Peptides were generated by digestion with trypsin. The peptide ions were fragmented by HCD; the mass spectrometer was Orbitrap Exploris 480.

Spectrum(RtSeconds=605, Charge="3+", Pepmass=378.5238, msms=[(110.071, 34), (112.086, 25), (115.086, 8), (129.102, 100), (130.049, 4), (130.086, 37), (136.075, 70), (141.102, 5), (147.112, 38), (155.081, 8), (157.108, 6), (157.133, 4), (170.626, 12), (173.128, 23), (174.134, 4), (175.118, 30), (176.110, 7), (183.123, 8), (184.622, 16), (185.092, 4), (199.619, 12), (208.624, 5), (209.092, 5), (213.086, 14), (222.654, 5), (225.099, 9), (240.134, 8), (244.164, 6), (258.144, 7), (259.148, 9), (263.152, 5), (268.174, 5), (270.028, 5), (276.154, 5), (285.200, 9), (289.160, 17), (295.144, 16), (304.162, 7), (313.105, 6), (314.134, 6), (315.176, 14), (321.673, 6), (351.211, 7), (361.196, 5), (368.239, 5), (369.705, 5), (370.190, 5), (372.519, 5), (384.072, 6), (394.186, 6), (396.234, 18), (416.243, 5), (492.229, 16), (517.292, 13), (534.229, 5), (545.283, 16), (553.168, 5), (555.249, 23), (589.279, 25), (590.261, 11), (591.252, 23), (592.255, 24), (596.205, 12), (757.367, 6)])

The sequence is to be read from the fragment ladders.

Precursor record: m/z 378.5238 | charge 3+ | neutral mass 1132.550 Da.

The y series is read from the C-terminus and starts from water plus a proton (19.018):
y1 147.112: +128.094 = K
y2 276.154: +129.042 = E
y4 492.229: +216.075 = a gap consistent with C + L/I, or D + T, or E + S
y5 589.279: +97.050 = P
Gap between the last y ion and the whole peptide (MH+): 544.28 = a gap, not read here

b series from the N-terminal end, starting value H+ (1.007):
b2 285.200: +284.193 = a gap consistent with K + R
b3 416.243: +131.043 = M
b4 545.283: +129.040 = E
b6 757.367: +212.084 = a gap consistent with D + P
Subtracting water and the last b ion from MH+: 358.18 = a gap, not read here

Given the precursor mass, the b ion at 757.367 and the y ion at 492.229 break bonds that are 115.03 apart: D
Given the precursor mass, the b ion at 757.367 and the y ion at 276.154 break bonds that are 101.04 apart: T

Result: <284.193>MEPDTEK, incomplete where a mass is shown.

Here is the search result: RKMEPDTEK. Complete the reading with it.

284.193 Da is RK, whose residues add up to 284.196.
The peptide's calculated mass is 1132.555 Da.

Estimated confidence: near certain, 99%
Fragment matches:
112.086,R-NH3 immonium
129.102,y1-H2O
130.086,y1-NH3
147.112,y1
199.619,b3-H2O 2+
208.624,b3 2+
258.144,y2-H2O
268.174,b2-NH3
276.154,y2
285.200,b2
295.144,y5 2+
314.134,internal PDT
321.673,b5 2+
372.519,parent-H2O 3+
416.243,b3
492.229,y4
517.292,a4
545.283,b4
589.279,y5
757.367,b6